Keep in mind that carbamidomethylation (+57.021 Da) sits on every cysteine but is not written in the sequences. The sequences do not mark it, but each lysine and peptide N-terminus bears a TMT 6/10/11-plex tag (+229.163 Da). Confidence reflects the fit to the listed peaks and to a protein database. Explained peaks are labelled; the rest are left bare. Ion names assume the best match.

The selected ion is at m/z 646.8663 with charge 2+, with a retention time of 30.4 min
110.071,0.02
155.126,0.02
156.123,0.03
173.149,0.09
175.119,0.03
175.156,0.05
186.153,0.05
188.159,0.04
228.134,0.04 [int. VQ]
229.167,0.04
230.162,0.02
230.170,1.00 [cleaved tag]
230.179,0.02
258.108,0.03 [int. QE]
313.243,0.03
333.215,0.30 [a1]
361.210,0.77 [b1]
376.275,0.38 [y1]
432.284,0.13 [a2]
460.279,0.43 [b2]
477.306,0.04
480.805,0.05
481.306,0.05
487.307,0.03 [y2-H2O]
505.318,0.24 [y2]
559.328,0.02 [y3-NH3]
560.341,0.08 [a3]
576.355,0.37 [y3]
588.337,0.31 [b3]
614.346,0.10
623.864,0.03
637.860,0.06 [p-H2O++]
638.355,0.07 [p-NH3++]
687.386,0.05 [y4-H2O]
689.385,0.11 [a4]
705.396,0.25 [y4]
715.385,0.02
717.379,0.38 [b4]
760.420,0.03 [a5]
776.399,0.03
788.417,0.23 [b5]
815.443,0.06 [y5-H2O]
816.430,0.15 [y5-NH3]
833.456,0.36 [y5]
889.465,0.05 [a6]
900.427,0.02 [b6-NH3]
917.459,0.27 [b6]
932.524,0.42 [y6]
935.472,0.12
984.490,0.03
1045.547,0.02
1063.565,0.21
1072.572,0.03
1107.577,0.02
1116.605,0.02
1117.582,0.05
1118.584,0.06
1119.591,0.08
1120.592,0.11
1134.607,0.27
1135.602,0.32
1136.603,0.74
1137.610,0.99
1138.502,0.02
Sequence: MVQEAEK, 99%
Monoisotopic mass: 1291.7212 Da
Precursor mass error: -2.4 ppm
Explained intensity: 63%
Backbone bonds with an ion: 6 of 6
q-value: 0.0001
From protein: Heat shock cognate 71 kDa protein (Hspa8, P63017)
Protein positions: 518-524
Precursor neutral mass: 1291.718 Da
Order taken from the database: none

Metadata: In terms of species, the sample is from Mus musculus. Sample details: strain: C57BL/6N; sex: male and female mixed in TMT set. Digestion protease: trypsin. Instrument used: Orbitrap Exploris 240. Fragmentation used: HCD.